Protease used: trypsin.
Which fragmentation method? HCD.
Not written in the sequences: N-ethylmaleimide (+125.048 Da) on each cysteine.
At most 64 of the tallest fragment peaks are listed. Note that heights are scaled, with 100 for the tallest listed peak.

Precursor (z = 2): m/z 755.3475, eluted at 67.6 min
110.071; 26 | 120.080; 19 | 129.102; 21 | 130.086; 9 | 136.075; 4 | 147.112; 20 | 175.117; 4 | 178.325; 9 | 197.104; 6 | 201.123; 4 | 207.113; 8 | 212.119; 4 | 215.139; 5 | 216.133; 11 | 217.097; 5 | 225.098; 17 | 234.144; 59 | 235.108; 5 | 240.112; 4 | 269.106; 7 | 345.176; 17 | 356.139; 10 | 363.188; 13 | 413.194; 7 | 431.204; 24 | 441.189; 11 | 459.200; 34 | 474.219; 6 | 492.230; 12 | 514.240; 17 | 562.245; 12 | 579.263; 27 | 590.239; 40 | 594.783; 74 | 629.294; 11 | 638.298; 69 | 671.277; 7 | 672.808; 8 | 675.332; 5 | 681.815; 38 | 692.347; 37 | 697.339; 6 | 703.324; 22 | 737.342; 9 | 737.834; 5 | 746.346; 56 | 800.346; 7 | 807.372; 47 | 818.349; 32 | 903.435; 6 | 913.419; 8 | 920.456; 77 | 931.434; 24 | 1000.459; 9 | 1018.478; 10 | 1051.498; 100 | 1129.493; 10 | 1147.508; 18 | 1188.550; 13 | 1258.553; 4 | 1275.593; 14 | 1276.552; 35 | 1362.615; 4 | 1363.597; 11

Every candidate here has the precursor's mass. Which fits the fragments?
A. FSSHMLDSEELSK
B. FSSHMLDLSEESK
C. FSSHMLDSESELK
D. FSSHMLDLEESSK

B, i.e. FSSHMLDLSEESK. Count of matched b and y ions: 19 for A, 23 for B, 17 for C and 21 for D.

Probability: 0.99
Peak assignments:
110.07: Imm-H
120.08: Imm-F
129.10: y1-H2O
130.09: y1-NH3
147.11: y1
197.10: int(SH-CO)
201.12: int(LS)
207.11: a2
216.13: y2-H2O
217.10: b2-H2O
225.10: int(SH)
234.14: y2
235.11: b2
269.11: int(HM)
345.18: y3-H2O
356.14: int(SHM)
363.19: y3
431.20: a4
441.19: b4-H2O
459.20: b4
474.22: y4-H2O
492.23: y4
562.25: a5
579.26: y5
590.24: b5
594.78: y10++
629.29: y11-H2O++
638.30: y11++
672.81: y12-H2O++
675.33: a6
681.82: y12++
692.35: y6
703.32: b6
746.35: precursor-H2O++
800.35: b7-H2O
807.37: y7
818.35: b7
903.44: y8-NH3
913.42: b8-H2O
920.46: y8
931.43: b8
1000.46: b9-H2O
1051.50: y9
1129.49: b10-H2O
1147.51: b10
1188.55: y10
1258.55: b11-H2O
1275.59: y11
1276.55: b11
1362.62: y12